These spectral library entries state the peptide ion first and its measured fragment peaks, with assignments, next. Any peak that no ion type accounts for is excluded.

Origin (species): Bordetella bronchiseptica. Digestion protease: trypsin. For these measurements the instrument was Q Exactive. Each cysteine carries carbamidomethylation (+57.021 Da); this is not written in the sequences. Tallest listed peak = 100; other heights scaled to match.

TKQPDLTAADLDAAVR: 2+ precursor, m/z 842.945
peak 1327.685 100 y13
peak 358.208 78 b3
peak 230.149 61 b2
peak 175.119 54 y1
peak 416.260 34 y4
peak 644.372 22 y6
peak 1002.519 22 y10
peak 901.475 18 y9
peak 1115.606 16 y11
peak 340.196 15 b3-H2O
peak 719.367 15 y14-H2O^2+
peak 212.139 14 b2-H2O
peak 830.436 13 y8
peak 158.092 11 y1-NH3
peak 759.396 11 y7
peak 1438.727 9 y14-NH3
peak 213.086 8 int PD
peak 1230.626 8 y12
peak 112.087 7 imm R-NH3
peak 257.160 7 y2-NH3
peak 101.071 6 imm Q
Estimated probability: 0.99

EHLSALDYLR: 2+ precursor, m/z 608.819
peak 249.098 100 b2-H2O
peak 267.108 94 b2
peak 837.444 73 y7
peak 950.528 63 y8
peak 110.071 48 imm H
peak 451.265 37 y3
peak 175.119 35 y1
peak 380.192 29 b3
peak 750.414 15 y6
peak 136.076 14 imm Y
peak 362.181 14 b3-H2O
peak 239.114 12 a2
peak 679.373 11 y5
peak 251.150 10 int HL
peak 223.155 9 int HL-CO
peak 271.176 7 y2-NH3
peak 566.293 7 y4
peak 158.092 6 y1-NH3
peak 387.185 5 int SALD
peak 449.213 5 b4-H2O
peak 932.513 5 y8-H2O
peak 102.055 5 a1
peak 288.202 4 y2
peak 434.238 4 y3-NH3
peak 392.178 4 int LDY
peak 201.123 3 int LS
peak 112.087 3 imm R-NH3
peak 157.133 3 int AL-CO
peak 185.128 3 int AL
Estimated probability: 0.99

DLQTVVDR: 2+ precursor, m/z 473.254
peak 201.124 100 a2
peak 175.119 44 y1
peak 589.331 33 y5
peak 101.072 26 imm Q
peak 389.215 23 y3
peak 717.389 20 y6
peak 488.283 16 y4
peak 700.365 13 y6-NH3
peak 229.118 11 b2
peak 290.146 11 y2
peak 273.119 10 y2-NH3
peak 212.103 9 int QT-H2O
peak 350.194 9 y6-H2O^2+
peak 158.093 9 y1-NH3
peak 699.378 8 y6-H2O
peak 112.087 4 imm R-NH3
peak 372.187 4 y3-NH3
peak 230.114 3 int QT
peak 407.227 3 y7-NH3^2+
Estimated probability: 0.99

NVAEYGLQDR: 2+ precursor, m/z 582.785
peak 186.124 100 a2
peak 951.453 50 y8
peak 214.119 35 b2
peak 175.119 35 y1
peak 136.076 27 imm Y
peak 588.312 25 y5
peak 751.374 24 y6
peak 880.415 18 y7
peak 285.156 10 b3
peak 101.071 6 imm Q
peak 102.055 5 imm E
peak 158.093 5 y1-NH3
peak 143.118 5 int VA-CO
peak 112.087 5 imm R-NH3
peak 201.087 5 int AE
peak 171.113 5 int VA
peak 173.092 4 int AE-CO
peak 418.203 4 y3
peak 197.092 4 b2-NH3
peak 216.098 3 int QD-CO
peak 401.176 3 y3-NH3
peak 244.093 3 int QD
peak 268.129 3 b3-NH3
peak 350.135 3 int EYG
peak 290.148 3 y2
peak 531.287 2 y4
Estimated probability: 0.99